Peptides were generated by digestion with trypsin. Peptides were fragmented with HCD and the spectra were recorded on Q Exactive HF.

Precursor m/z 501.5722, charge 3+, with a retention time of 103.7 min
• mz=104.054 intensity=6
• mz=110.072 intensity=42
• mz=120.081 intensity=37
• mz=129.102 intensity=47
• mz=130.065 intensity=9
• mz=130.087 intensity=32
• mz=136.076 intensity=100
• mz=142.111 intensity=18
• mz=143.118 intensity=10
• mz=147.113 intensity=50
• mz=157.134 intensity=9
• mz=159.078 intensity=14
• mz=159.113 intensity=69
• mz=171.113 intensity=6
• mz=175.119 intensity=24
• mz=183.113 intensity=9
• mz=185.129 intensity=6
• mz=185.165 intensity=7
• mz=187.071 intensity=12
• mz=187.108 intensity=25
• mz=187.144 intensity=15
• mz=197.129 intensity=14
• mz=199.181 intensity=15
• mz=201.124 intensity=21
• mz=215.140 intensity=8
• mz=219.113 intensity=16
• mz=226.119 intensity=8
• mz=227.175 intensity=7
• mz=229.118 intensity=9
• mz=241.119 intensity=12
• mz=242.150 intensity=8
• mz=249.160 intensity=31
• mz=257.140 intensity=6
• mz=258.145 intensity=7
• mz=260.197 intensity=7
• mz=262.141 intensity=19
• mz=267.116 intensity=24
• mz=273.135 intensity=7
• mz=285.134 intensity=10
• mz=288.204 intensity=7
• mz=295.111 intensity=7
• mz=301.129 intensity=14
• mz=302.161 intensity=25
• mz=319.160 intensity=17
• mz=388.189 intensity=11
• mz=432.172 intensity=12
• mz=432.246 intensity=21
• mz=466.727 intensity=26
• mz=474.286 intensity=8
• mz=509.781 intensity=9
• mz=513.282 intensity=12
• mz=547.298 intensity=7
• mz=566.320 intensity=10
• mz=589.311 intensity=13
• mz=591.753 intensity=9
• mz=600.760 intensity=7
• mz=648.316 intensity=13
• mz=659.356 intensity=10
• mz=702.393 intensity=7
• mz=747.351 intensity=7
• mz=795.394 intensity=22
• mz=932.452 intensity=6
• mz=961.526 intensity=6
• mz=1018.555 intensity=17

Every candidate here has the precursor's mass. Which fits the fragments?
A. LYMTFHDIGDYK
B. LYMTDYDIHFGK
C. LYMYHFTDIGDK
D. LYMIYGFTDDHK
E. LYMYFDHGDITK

It's C: LYMYHFTDIGDK.

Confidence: confident, 99%
Fragment matches: 136.076 = imm. Y | 147.113 = y1 | 129.102 = y1-H2O | 110.072 = imm. H | 120.081 = imm. F | 130.087 = y1-NH3 | 249.160 = a2 | 466.727 = y8(2+) | 795.394 = y7 | 432.246 = y4 | 262.141 = y2 | 319.160 = y3 | 648.316 = y6 | 432.172 = MYH internal | 932.452 = y8 | 104.054 = imm. M